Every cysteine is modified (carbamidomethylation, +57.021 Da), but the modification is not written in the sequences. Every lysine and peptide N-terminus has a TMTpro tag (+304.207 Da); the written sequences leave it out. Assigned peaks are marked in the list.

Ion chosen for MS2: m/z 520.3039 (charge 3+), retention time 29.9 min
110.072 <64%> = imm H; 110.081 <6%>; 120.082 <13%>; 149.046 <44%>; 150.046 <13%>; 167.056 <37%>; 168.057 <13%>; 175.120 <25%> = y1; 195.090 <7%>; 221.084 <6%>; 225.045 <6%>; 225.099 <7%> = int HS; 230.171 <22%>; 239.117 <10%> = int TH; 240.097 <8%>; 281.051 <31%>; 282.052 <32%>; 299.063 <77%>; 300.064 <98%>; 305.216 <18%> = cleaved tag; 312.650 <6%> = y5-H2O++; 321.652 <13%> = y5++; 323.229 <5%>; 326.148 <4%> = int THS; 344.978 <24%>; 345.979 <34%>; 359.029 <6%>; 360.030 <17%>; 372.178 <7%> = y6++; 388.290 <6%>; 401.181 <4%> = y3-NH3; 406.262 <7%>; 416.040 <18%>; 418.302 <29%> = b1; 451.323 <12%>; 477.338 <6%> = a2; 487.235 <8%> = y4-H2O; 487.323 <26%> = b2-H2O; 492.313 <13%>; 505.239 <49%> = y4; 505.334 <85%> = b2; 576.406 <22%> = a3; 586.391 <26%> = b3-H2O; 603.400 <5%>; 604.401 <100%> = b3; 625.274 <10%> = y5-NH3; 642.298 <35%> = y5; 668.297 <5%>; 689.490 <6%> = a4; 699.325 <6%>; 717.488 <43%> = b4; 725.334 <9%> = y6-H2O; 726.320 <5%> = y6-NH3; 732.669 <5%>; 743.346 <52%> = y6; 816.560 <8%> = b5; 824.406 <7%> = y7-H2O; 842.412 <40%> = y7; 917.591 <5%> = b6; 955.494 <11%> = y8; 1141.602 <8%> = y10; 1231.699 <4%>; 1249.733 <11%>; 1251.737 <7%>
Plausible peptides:
1. LSVIVTHSNER, very high, 99%
Calculated monoisotopic mass: 1557.8799 Da | Intensity explained: 56% | Backbone bonds with an ion: 8 of 10 | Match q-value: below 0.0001 | From protein: BAG family molecular chaperone regulator 1 (Bag1, Q60739) | Residues whose order the peaks leave open: S8-E10

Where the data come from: The analysed material came from Mus musculus. The sample: material: medial prefrontal cortex. Protease for the digest: trypsin. The spectra were recorded on Orbitrap Fusion Lumos.